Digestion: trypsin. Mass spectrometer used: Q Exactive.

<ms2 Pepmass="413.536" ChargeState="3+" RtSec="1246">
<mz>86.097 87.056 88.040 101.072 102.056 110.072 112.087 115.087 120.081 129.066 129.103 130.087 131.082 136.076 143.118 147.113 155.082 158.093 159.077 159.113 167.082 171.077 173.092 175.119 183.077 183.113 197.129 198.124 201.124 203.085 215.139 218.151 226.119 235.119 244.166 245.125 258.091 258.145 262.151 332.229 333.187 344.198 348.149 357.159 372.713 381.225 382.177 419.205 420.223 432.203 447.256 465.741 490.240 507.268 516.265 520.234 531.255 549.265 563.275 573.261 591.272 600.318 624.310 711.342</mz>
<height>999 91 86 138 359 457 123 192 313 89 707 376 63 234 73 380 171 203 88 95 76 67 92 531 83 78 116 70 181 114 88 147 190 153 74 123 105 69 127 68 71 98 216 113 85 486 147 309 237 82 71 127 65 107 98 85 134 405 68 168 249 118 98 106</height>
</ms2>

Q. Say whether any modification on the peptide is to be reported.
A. No modifications to list.

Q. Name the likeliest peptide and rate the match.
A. HPMPGAVESASR [0.99]

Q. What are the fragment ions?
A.
- immonium E, 102.056
- immonium H, 110.072
- immonium R-NH3, 112.087
- y1-NH3, 158.093
- y1, 175.119
- PGA internal, 226.119
- b2, 235.119
- y2-NH3, 245.125
- y2, 262.151
- y3, 333.187
- b3-H2O, 348.149
- MPGA internal, 357.159
- y4, 420.223
- b5, 520.234
- y5-H2O, 531.255
- y5, 549.265
- a6, 563.275
- b6-H2O, 573.261
- b6, 591.272

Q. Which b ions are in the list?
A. b2, b5 and b6.

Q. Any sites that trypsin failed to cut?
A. Zero.

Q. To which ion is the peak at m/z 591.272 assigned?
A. The peak at m/z 591.272 comes from b6, that is, the first 6 residues (HPMPGA), charge 1+.